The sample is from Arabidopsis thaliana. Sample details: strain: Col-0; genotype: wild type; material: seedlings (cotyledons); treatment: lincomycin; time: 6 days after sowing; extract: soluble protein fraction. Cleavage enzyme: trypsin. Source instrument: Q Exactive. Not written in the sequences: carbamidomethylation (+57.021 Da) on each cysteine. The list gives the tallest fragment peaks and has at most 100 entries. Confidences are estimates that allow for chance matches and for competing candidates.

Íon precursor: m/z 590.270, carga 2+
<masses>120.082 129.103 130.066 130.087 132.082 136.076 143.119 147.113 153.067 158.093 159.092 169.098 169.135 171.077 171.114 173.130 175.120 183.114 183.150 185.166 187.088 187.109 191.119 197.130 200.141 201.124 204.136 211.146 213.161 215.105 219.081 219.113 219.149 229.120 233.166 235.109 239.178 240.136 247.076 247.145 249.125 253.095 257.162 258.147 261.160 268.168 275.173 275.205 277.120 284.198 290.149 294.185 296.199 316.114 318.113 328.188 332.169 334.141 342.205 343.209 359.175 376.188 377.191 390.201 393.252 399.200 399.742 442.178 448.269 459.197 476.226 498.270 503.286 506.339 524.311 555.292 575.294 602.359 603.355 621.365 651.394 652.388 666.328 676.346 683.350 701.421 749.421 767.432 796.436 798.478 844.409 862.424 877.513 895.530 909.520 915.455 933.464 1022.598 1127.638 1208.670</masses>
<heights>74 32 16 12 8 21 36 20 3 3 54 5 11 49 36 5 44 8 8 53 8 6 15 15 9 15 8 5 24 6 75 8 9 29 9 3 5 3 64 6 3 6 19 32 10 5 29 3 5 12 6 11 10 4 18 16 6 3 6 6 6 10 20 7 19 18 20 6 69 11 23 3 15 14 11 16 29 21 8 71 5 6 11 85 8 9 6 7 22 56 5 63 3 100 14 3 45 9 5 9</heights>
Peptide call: DMAWTVWDR (confidence 0.99)
Modifications: none; Monoisotopic mass: 1178.5179 Da; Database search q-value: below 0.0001; Neutral mass: 1178.525 Da; Order not fixed by the main ion series: D1-M2
Ion assignments:
ion	m/z
y1	175.120
y2	290.149
y3	476.226
y4	575.294
y5	676.346
y6	862.424
y7	933.464
b2	247.076
b3	318.113
y1-17	158.093
y3-17	459.197
y6-18	844.409
y7-18	915.455
a2	219.081
int AWT	359.175
W immonium	159.092